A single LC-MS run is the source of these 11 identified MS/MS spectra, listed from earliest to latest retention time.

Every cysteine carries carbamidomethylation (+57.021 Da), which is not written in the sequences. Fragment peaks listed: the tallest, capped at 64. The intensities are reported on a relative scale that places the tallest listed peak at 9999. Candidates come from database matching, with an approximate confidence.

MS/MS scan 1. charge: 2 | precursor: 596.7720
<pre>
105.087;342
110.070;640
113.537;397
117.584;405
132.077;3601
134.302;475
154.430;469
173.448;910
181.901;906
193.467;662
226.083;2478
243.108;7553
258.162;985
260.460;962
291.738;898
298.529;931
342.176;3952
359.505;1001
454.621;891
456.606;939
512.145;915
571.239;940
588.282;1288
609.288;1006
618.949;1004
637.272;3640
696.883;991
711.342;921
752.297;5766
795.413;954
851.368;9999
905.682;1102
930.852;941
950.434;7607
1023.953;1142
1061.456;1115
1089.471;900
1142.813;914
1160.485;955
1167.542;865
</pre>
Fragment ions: y5 = 637.272 | y6 = 752.297 | y7 = 851.368 | y8 = 950.434 | b2 = 243.108 | b3 = 342.176 | b2-17 = 226.083
Plausible peptides:
1) NQVVDCSSQR (0.90)
Modifications: only the fixed ones | Residues the ladder does not order: N1-Q2, C6-R10

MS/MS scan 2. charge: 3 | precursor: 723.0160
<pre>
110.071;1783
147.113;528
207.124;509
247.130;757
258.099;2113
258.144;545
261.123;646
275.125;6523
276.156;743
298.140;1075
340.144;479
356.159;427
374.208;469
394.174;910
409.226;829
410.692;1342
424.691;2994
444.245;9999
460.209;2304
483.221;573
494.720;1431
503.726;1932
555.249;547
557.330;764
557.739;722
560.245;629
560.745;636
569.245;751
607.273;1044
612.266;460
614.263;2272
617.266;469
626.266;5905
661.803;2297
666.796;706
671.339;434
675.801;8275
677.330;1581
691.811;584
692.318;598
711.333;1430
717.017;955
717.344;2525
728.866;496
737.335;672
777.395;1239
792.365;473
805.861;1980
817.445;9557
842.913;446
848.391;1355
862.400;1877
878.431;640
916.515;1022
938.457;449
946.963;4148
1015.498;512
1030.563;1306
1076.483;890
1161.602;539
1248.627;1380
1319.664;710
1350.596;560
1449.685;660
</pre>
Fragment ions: y1 = 147.113 | y2 = 276.156 | y4 = 444.245 | y5 = 557.330 | y7 = 817.445 | y7^2 = 409.226 | y8 = 916.515 | y9 = 1030.563 | y10 = 1161.602 | y11 = 1248.627 | y12 = 1319.664 | y13^2 = 728.866 | y14^2 = 777.395 | y15^2 = 842.913 | y16^2 = 878.431 | y17^2 = 946.963 | y18^2 = 1015.498 | y18^3 = 677.330 | b2 = 275.125 | b4 = 483.221 | b5 = 614.263 | b6^2 = 356.159 | b7^2 = 424.691 | b8^2 = 460.209 | b9^2 = 503.726 | b10^2 = 569.245 | b11^2 = 626.266 | b12 = 1350.596 | b12^2 = 675.801 | b14^2 = 805.861 | b15^2 = 862.400 | y2-18 = 258.144 | b3-18 = 394.174 | b9-18^2 = 494.720 | b10-18^2 = 560.245 | b11-18^2 = 617.266 | b12-18^2 = 666.796 | a2 = 247.130 | p-18^3 = 717.017 | p-17^3 = 717.344 | int. PY = 261.123 | int. PAE = 298.140 | int. HAM = 340.144 | int. PYI = 374.208 | int. PYIPAE = 671.339 | imm(H) = 110.071 | b10-18^2 isotope = 560.745
Plausible peptides:
1) HHHAMPHASMNVPYIPAEK (0.99)
Modifications: none | Residues the ladder does not order: P13-Y14, P16-A17

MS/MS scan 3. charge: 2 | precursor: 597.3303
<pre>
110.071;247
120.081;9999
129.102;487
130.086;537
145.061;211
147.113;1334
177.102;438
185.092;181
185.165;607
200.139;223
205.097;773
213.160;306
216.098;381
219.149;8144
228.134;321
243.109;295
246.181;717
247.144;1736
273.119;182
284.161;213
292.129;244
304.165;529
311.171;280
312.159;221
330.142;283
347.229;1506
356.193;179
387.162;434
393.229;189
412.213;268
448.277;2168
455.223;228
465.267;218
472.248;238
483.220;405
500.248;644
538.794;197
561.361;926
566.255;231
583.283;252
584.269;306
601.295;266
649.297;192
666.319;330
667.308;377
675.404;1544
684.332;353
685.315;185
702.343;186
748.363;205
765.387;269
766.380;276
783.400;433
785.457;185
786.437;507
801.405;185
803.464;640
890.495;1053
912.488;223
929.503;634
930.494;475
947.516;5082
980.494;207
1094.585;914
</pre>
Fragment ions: y1 = 147.113 | y2 = 246.181 | y3 = 347.229 | y4 = 448.277 | y5 = 561.361 | y6 = 675.404 | y7 = 803.464 | y8 = 890.495 | y9 = 947.516 | y10 = 1094.585 | b2 = 247.144 | b3 = 304.165 | y1-18 = 129.102 | y1-17 = 130.086 | y7-18 = 785.457 | y7-17 = 786.437 | y7-18^2 = 393.229 | y9-18 = 929.503 | y9-17 = 930.494 | y10-18^2 = 538.794 | a2 = 219.149 | int. GS = 145.061 | int. FG-28 = 177.102 | int. NL-28 = 200.139 | int. FG = 205.097 | int. SQ = 216.098 | int. NL = 228.134 | int. QN = 243.109 | int. GSQ = 273.119 | int. FGS = 292.129 | int. SQN = 330.142 | int. QNL = 356.193 | int. GSQN = 387.162 | imm(F) = 120.081
Plausible peptides:
1) VFGSQNLTTVK (0.99)
Modifications: none | Residues the ladder does not order: none

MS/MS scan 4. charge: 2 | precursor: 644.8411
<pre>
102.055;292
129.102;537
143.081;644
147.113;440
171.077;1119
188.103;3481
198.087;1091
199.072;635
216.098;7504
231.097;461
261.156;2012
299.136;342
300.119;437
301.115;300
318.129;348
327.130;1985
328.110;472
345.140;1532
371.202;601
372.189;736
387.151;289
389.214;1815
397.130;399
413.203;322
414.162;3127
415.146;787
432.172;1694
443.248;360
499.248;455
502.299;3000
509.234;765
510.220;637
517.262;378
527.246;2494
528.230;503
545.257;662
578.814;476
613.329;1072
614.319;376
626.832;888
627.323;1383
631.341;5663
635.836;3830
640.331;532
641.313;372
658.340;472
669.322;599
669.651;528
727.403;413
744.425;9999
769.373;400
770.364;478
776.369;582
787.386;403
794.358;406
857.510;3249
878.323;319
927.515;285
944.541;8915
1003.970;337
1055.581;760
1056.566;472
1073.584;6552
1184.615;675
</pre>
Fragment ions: y1 = 147.113 | y2 = 261.156 | y3 = 389.214 | y4 = 502.299 | y5 = 631.341 | y6 = 744.425 | y7 = 857.510 | y8 = 944.541 | y9 = 1073.584 | b2 = 216.098 | b3 = 345.140 | b4 = 432.172 | b5 = 545.257 | b6 = 658.340 | b7 = 787.386 | y1-18 = 129.102 | y3-18 = 371.202 | y3-17 = 372.189 | y5-18 = 613.329 | y5-17 = 614.319 | y6-17 = 727.403 | y8-17 = 927.515 | y9-18 = 1055.581 | y9-17 = 1056.566 | y10-18^2 = 578.814 | b2-18 = 198.087 | b2-17 = 199.072 | b3-18 = 327.130 | b3-17 = 328.110 | b4-18 = 414.162 | b4-17 = 415.146 | b5-18 = 527.246 | b5-17 = 528.230 | b6-18 = 640.331 | b6-17 = 641.313 | b7-18 = 769.373 | b7-17 = 770.364 | a2 = 188.103 | a5 = 517.262 | p-18^2 = 635.836 | int. TE = 231.097 | int. TES-18 = 300.119 | int. TES = 318.129 | int. ESII = 443.248 | imm(E) = 102.055
Plausible peptides:
1) NTESIIELQNK (0.99)
Modifications: none | Residues the ladder does not order: N1-T2

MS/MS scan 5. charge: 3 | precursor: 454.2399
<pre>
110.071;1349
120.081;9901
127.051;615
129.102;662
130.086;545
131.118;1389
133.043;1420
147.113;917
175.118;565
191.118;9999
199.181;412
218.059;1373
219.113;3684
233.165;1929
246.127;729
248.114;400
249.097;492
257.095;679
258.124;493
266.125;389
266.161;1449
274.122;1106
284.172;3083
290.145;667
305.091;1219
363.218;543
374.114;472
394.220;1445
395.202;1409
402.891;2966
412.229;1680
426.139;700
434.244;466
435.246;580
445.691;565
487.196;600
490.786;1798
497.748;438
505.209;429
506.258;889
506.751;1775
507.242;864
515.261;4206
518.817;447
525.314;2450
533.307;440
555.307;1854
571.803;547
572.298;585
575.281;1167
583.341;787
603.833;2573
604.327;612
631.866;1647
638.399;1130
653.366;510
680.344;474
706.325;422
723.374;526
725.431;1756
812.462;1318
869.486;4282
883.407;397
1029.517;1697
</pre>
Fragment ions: y1 = 147.113 | y2 = 284.172 | y3 = 412.229 | y4 = 525.314 | y5 = 638.399 | y6 = 725.431 | y6^2 = 363.218 | y7 = 812.462 | y8 = 869.486 | y8^2 = 435.246 | y9 = 1029.517 | y9^2 = 515.261 | y10^2 = 571.803 | b2 = 219.113 | y1-18 = 129.102 | y1-17 = 130.086 | y2-18 = 266.161 | y3-18 = 394.220 | y3-17 = 395.202 | y9-18^2 = 506.258 | y9-17^2 = 506.751 | a2 = 191.118 | int. CG = 218.059 | int. IC-28 = 246.127 | int. QH = 266.125 | int. IC = 274.122 | int. CGS = 305.091 | imm(H) = 110.071 | imm(F) = 120.081 | imm(C(cam)) = 133.043
Plausible peptides:
1) AFICGSSLIQHK (0.99)
Modifications: only the fixed ones | Residues the ladder does not order: A1-F2

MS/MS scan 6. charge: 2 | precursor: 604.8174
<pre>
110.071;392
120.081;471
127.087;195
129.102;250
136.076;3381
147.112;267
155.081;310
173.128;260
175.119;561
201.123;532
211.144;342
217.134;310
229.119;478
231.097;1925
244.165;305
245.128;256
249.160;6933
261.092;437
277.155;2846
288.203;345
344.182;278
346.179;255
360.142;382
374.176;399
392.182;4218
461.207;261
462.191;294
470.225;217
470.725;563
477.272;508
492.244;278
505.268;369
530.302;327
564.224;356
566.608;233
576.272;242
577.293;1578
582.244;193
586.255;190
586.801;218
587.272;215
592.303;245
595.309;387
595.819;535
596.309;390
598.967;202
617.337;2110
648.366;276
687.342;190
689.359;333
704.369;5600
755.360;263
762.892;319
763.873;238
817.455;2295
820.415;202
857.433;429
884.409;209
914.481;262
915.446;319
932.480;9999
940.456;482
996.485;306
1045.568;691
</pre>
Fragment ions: y1 = 175.119 | y2 = 288.203 | y4 = 530.302 | y5 = 617.337 | y6 = 704.369 | y7 = 817.455 | y8 = 932.480 | y9 = 1045.568 | b2 = 277.155 | b3 = 392.182 | b4 = 505.268 | b5 = 592.303 | y6-17 = 687.342 | y8-17 = 915.446 | b3-18 = 374.176 | a2 = 249.160 | a4 = 477.272 | p-18^2 = 595.819 | p-17^2 = 596.309 | int. LS-28 = 173.128 | int. LS = 201.123 | int. LD = 229.119 | imm(Y) = 136.076
Plausible peptides:
1) YLDLSSNQLR (0.99)
Modifications: none | Residues the ladder does not order: N7-Q8

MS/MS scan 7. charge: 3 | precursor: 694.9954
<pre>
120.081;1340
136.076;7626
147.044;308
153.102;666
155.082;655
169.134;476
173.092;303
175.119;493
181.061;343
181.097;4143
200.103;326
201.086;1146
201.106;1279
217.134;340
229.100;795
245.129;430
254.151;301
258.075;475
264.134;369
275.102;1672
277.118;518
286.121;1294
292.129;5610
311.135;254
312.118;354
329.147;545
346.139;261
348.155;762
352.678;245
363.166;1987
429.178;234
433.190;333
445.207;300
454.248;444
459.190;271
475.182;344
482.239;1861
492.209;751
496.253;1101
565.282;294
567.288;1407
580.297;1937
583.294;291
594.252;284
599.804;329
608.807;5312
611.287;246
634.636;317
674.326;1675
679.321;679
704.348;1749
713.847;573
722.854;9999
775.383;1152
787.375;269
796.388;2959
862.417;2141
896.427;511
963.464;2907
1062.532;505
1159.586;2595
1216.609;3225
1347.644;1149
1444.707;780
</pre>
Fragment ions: y1 = 175.119 | y4 = 496.253 | y5 = 567.288 | y6 = 704.348 | y6^2 = 352.678 | y7 = 775.383 | y8 = 862.417 | y9 = 963.464 | y9^2 = 482.239 | y10 = 1062.532 | y11 = 1159.586 | y11^2 = 580.297 | y12 = 1216.609 | y12^2 = 608.807 | y13 = 1347.644 | y13^2 = 674.326 | y14 = 1444.707 | y14^2 = 722.854 | y15^2 = 796.388 | y17^2 = 896.427 | b2 = 292.129 | b3 = 363.166 | b4 = 492.209 | y12-18^2 = 599.804 | y14-18^2 = 713.847 | b2-17 = 275.102 | b3-17 = 346.139 | b4-17 = 475.182 | a2 = 264.134 | int. GP = 155.082 | int. AE-28 = 173.092 | int. QA = 200.103 | int. AE = 201.086 | int. PM-28 = 201.106 | int. FP-28 = 217.134 | int. PM = 229.100 | int. FP = 245.129 | int. GPV = 254.151 | int. EF = 277.118 | int. PMG = 286.121 | int. QAE-18 = 311.135 | int. QAE = 329.147 | int. AEF = 348.155 | int. FPMG = 433.190 | int. AEFP = 445.207 | int. PMGPVT = 583.294 | imm(F) = 120.081 | imm(Y) = 136.076
Plausible peptides:
1) YQAEFPMGPVTSAHAGTYR (0.99)
Modifications: none | Residues the ladder does not order: Y1-Q2, G16-Y18

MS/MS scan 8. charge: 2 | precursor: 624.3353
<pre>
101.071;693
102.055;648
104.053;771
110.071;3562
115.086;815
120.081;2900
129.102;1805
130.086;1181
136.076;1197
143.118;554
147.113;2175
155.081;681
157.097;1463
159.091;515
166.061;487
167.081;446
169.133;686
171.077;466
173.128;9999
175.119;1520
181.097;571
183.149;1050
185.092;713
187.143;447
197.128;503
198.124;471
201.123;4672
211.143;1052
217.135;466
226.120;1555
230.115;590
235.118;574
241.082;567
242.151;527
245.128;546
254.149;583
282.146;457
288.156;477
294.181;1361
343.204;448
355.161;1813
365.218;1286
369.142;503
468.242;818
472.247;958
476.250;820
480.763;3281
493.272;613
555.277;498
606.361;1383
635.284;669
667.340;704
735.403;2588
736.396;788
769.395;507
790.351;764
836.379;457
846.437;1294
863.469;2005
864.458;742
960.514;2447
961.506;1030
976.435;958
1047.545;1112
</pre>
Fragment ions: y1 = 147.113 | y2 = 294.181 | y3 = 365.218 | y4 = 493.272 | y5 = 606.361 | y6 = 735.403 | y7 = 863.469 | y8 = 960.514 | y8^2 = 480.763 | y9 = 1047.545 | b2 = 201.123 | b3 = 288.156 | y1-18 = 129.102 | y1-17 = 130.086 | y4-17 = 476.250 | y7-17 = 846.437 | y8-17^2 = 472.247 | a2 = 173.128 | int. SP-28 = 157.097 | int. SP-18 = 167.081 | int. SP = 185.092 | int. PQ-28 = 198.124 | int. PQ = 226.120 | int. LQ = 242.151 | int. PQE = 355.161 | int. PQEL = 468.242 | int. PQELQA = 667.340 | imm(Q) = 101.071 | imm(E) = 102.055 | imm(F) = 120.081
Plausible peptides:
1) SLSPQELQAFK (0.99)
Modifications: none | Residues the ladder does not order: S1-L2

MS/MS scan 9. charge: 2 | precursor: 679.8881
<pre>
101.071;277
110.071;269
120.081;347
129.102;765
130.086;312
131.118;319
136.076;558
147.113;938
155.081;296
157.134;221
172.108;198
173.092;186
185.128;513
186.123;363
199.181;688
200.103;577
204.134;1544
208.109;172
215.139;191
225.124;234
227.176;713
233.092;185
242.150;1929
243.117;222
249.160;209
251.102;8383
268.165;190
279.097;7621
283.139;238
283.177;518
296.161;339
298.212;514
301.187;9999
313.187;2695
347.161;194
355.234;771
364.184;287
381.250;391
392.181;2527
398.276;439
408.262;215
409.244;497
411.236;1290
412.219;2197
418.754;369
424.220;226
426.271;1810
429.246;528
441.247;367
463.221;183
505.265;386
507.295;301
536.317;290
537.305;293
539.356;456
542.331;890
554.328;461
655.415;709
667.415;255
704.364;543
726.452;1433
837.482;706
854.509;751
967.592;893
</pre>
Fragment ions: y1 = 147.113 | y2 = 204.134 | y3 = 301.187 | y4 = 429.246 | y5 = 542.331 | y6 = 655.415 | y7 = 726.452 | y8 = 854.509 | y9 = 967.592 | b2 = 279.097 | b3 = 392.181 | b4 = 505.265 | b6 = 704.364 | y1-18 = 129.102 | y1-17 = 130.086 | y2-18 = 186.123 | y3-18 = 283.177 | y4-18 = 411.236 | y4-17 = 412.219 | y8-17 = 837.482 | a2 = 251.102 | a3 = 364.184 | int. PG = 155.081 | int. AI-28 = 157.134 | int. QA-28 = 172.108 | int. AI = 185.128 | int. IL-28 = 199.181 | int. QA = 200.103 | int. IL = 227.176 | int. LQ = 242.150 | int. QPG = 283.139 | int. AIL = 298.212 | int. LQA = 313.187 | int. ILQ = 355.234 | int. ILQA = 426.271 | imm(Q) = 101.071 | imm(Y) = 136.076
Plausible peptides:
1) DYILQAILQPGK (0.99)
Modifications: none | Residues the ladder does not order: D1-Y2

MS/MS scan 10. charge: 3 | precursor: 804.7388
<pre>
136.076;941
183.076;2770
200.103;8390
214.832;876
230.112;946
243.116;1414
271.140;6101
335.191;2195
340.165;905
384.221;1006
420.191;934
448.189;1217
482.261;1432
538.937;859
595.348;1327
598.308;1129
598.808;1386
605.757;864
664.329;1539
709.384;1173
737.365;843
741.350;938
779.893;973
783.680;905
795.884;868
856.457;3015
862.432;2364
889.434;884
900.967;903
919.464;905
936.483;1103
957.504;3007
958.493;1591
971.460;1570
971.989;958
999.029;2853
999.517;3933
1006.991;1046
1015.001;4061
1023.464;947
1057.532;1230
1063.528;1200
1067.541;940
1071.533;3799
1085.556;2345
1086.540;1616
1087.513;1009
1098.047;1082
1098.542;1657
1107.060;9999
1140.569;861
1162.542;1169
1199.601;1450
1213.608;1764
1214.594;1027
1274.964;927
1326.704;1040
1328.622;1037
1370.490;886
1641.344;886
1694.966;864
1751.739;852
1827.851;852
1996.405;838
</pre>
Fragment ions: y3 = 335.191 | y4 = 482.261 | y5 = 595.348 | y6 = 709.384 | y7 = 856.457 | y8 = 957.504 | y9 = 1085.556 | y10 = 1213.608 | y11 = 1326.704 | y14^2 = 862.432 | y17^2 = 1015.001 | y18^2 = 1071.533 | y19^2 = 1107.060 | b2 = 200.103 | b3 = 271.140 | b4 = 384.221 | b11 = 1199.601 | b12^2 = 664.329 | y9-18 = 1067.541 | y10-18^2 = 598.308 | y10-17^2 = 598.808 | y19-18^2 = 1098.047 | y19-17^2 = 1098.542 | b2-17 = 183.076 | int. QT = 230.112
Plausible peptides:
1) AQAISAFHEMIQQTFNLFSTK (0.99)
Modifications: none | Residues the ladder does not order: A1-Q2, S5-F7, H8-M10, S19-K21

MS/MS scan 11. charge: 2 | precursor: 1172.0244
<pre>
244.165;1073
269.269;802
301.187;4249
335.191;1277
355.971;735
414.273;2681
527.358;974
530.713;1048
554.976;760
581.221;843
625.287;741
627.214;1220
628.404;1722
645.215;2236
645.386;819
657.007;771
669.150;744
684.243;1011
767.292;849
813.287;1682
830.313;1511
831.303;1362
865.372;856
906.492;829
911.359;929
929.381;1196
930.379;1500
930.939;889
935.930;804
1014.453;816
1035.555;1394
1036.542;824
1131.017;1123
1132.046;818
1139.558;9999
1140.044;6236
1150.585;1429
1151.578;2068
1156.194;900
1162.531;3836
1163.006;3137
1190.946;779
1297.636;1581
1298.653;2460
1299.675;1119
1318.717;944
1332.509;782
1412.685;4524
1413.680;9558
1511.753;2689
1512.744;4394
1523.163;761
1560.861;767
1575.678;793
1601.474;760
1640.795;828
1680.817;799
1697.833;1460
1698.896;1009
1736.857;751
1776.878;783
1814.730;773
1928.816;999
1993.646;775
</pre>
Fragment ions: y2 = 244.165 | y3 = 301.187 | y4 = 414.273 | y5 = 527.358 | y6 = 628.404 | y9 = 1035.555 | y10 = 1150.585 | y11 = 1297.636 | y12 = 1412.685 | y13 = 1511.753 | y13 isotope = 1512.744
Plausible peptides:
1) LDMDGDGQVDFDEFMTILGPK (0.99)
Modifications: none | Residues the ladder does not order: L1-Q8, E13-M15, P20-K21

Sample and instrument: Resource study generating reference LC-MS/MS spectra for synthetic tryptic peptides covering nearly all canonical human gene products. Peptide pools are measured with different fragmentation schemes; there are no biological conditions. Recorded for this sample: run type: standard. Fragmented using HCD. Origin: chemical peptide synthesis.